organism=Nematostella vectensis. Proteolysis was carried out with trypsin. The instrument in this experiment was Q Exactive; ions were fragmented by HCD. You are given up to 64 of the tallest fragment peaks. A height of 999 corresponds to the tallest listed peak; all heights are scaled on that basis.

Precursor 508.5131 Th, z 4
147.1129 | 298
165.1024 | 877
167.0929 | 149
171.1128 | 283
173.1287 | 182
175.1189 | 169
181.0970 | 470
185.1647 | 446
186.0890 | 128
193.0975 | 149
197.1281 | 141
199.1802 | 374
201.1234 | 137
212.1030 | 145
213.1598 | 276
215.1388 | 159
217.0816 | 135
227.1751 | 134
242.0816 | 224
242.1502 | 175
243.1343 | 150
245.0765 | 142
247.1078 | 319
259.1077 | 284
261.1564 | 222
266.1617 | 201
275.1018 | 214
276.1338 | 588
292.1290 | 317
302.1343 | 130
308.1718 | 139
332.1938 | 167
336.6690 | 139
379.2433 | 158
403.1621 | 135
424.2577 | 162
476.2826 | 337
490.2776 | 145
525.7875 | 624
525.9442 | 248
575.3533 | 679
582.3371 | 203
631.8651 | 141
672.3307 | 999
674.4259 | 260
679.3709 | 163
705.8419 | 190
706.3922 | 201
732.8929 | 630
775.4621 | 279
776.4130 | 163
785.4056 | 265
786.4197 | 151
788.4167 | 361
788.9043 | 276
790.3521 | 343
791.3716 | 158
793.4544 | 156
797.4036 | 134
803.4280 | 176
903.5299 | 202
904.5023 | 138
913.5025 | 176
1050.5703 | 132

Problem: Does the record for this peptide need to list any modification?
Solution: None to report.

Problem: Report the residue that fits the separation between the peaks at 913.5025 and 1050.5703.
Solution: The gap amounts to 137.0678; the matching residue is histidine (H) at residue mass 137.0589.

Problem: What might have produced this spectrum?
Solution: FQYQSDVIHKIPNEANK, 99%

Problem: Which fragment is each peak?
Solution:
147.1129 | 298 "y1"
165.1024 | 877 "?"
167.0929 | 149 "?"
171.1128 | 283 "?"
173.1287 | 182 "?"
175.1189 | 169 "?"
181.0970 | 470 "?"
185.1647 | 446 "?"
186.0890 | 128 "?"
193.0975 | 149 "?"
197.1281 | 141 "?"
199.1802 | 374 "?"
201.1234 | 137 "?"
212.1030 | 145 "?"
213.1598 | 276 "?"
215.1388 | 159 "?"
217.0816 | 135 "?"
227.1751 | 134 "?"
242.0816 | 224 "?"
242.1502 | 175 "?"
243.1343 | 150 "?"
245.0765 | 142 "?"
247.1078 | 319 "?"
259.1077 | 284 "b2-NH3"
261.1564 | 222 "y2"
266.1617 | 201 "?"
275.1018 | 214 "?"
276.1338 | 588 "b2"
292.1290 | 317 "?"
302.1343 | 130 "int SDV"
308.1718 | 139 "?"
332.1938 | 167 "y3"
336.6690 | 139 "y6++"
379.2433 | 158 "int IHK"
403.1621 | 135 "?"
424.2577 | 162 "?"
476.2826 | 337 "?"
490.2776 | 145 "?"
525.7875 | 624 "y9++"
525.9442 | 248 "?"
575.3533 | 679 "?"
582.3371 | 203 "?"
631.8651 | 141 "y11++"
672.3307 | 999 "y6"
674.4259 | 260 "?"
679.3709 | 163 "?"
705.8419 | 190 "?"
706.3922 | 201 "?"
732.8929 | 630 "y13++"
775.4621 | 279 "?"
776.4130 | 163 "?"
785.4056 | 265 "?"
786.4197 | 151 "?"
788.4167 | 361 "y14-NH3++"
788.9043 | 276 "?"
790.3521 | 343 "?"
791.3716 | 158 "?"
793.4544 | 156 "?"
797.4036 | 134 "?"
803.4280 | 176 "?"
903.5299 | 202 "?"
904.5023 | 138 "?"
913.5025 | 176 "y8"
1050.5703 | 132 "y9"

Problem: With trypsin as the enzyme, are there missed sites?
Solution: 1; cleavage was missed after K10.